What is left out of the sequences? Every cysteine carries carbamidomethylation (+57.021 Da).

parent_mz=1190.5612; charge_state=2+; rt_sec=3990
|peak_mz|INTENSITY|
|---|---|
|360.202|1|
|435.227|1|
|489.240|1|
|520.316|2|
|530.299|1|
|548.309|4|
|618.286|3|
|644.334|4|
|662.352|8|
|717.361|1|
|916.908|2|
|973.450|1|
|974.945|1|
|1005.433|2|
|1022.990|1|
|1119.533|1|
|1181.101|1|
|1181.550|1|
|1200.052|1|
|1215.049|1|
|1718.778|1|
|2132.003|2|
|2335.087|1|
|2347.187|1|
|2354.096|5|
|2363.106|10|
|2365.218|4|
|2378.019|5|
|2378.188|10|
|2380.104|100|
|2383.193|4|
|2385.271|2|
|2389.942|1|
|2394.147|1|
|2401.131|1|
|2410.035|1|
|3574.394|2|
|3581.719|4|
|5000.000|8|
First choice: TFSVINPSTGEEICQVEEANR (near certain, 99%)
Mods: only the fixed ones
Chemical formula: C99H158N28O38S
Matched intensity: 68%
Bond coverage: 10 of 20
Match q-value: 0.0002
Order taken from the database: T1-F2, P7-I13, C14-Q15, A19-R21
Peaks accounted for:
| m/z | ion |
|---|---|
| 360.202 | y3 |
| 489.240 | y4 |
| 618.286 | y5 |
| 717.361 | y6 |
| 1005.433 | y8 |
| 1718.778 | y15 |
| 916.908 | y16^2 |
| 973.450 | y17^2 |
| 1022.990 | y18^2 |
| 2132.003 | y19 |
| 435.227 | b4 |
| 548.309 | b5 |
| 662.352 | b6 |
| 530.299 | b5-H2O |
| 644.334 | b6-H2O |
| 520.316 | a5 |
| 1181.550 | precursor-H2O^2 |
| 2380.104 | precursor |

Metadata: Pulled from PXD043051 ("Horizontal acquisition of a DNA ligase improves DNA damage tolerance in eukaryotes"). The sample derives from Adineta vaga. Sample conditions: material: whole animal soluble protein extract. Enzyme used for proteolysis: trypsin. The peptides were measured on timsTOF Pro.